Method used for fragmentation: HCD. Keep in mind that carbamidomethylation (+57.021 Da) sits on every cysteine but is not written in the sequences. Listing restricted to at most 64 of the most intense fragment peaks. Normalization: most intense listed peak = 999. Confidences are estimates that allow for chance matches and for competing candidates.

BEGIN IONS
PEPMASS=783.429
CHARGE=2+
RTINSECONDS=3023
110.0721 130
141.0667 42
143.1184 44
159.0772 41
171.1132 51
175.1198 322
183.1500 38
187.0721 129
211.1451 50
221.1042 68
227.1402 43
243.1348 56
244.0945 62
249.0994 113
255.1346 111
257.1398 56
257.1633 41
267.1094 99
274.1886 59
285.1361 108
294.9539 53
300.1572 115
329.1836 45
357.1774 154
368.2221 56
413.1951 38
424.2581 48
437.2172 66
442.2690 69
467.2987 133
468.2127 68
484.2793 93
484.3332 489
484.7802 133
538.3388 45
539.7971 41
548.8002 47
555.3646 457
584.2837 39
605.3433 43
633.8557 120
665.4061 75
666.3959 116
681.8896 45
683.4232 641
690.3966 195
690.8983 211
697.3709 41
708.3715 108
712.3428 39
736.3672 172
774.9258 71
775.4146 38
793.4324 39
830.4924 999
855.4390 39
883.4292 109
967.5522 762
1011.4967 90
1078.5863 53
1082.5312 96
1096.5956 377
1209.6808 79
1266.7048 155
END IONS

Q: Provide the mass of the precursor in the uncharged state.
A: It comes to 1564.843 Da, via (m/z − 1.00728) × 2.

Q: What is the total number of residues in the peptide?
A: Residues: 14.

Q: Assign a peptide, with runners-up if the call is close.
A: GELGLEHFQAPLVR 99%

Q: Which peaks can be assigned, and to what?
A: imm(H) = 110.0721, internal LG-CO = 143.1184, a2 = 159.0772, internal LG = 171.1132, y1 = 175.1198, internal PL-CO = 183.1500, b2 = 187.0721, internal PL = 211.1451, internal EL = 243.1348, internal EH-H2O = 249.0994, internal HF-CO = 257.1398, y2-NH3 = 257.1633, internal EH = 267.1094, y2 = 274.1886, internal HF = 285.1361, b3 = 300.1572, a4 = 329.1836, b4 = 357.1774, internal HFQ = 413.1951, internal GLEH = 437.2172, y4-NH3 = 467.2987, y8++ = 484.2793, y5-NH3 = 538.3388, y9-H2O++ = 539.7971, y9++ = 548.8002, y5 = 555.3646, y10++ = 605.3433, y11++ = 633.8557, y6-NH3 = 666.3959, y12-NH3++ = 681.8896, y6 = 683.4232, y12++ = 690.3966, y12++ M+1 = 690.8983, a7 = 708.3715, b7 = 736.3672, y7 = 830.4924, a8 = 855.4390, b8 = 883.4292, y8 = 967.5522, b9 = 1011.4967, y9-H2O = 1078.5863, b10 = 1082.5312, y9 = 1096.5956, y10 = 1209.6808, y11 = 1266.7048

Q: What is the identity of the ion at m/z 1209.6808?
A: What appears at m/z 1209.6808 is y10, namely the last 10 residues (LEHFQAPLVR), charge 1+.

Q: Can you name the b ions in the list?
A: b2, b3, b4, b7, b8, b9 and b10.

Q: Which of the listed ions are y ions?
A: y1, y2, y5, y6, y7, y8, y9, y10, y11 and y12.